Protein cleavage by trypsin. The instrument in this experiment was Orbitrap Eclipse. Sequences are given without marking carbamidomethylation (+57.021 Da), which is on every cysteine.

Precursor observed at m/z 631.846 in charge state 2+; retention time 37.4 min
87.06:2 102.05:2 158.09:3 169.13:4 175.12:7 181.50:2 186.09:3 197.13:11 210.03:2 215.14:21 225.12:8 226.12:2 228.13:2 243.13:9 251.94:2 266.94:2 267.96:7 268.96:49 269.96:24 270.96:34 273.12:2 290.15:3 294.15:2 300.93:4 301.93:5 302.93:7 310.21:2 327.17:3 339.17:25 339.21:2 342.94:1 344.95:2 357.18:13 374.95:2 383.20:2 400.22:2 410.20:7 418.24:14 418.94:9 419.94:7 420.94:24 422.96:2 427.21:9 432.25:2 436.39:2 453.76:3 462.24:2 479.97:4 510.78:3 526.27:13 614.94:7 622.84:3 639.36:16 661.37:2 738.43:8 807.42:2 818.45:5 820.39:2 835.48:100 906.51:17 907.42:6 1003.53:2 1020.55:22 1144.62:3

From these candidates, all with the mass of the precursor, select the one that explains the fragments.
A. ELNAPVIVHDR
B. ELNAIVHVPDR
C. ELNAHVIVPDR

Candidate A: ELNAPVIVHDR. b and y ions matched: 14 for A, 10 for B and 10 for C.

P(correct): 0.99
Fragment ions:
87.06: N immonium
102.05: a1
158.09: y1-NH3
169.13: internal PV-CO
175.12: y1
186.09: internal NA
197.13: internal PV
215.14: a2
225.12: b2-H2O
228.13: internal LN
243.13: b2
273.12: y2-NH3
290.15: y2
310.21: internal PVI
339.17: b3-H2O
357.18: b3
410.20: b4-H2O
418.24: y7 2+
427.21: y3
453.76: y8 2+
510.78: y9 2+
526.27: y4
622.84: p-H2O 2+
639.36: y5
661.37: internal PVIVHD
738.43: y6
818.45: y7-NH3
835.48: y7
906.51: y8
1003.53: y9-NH3
1020.55: y9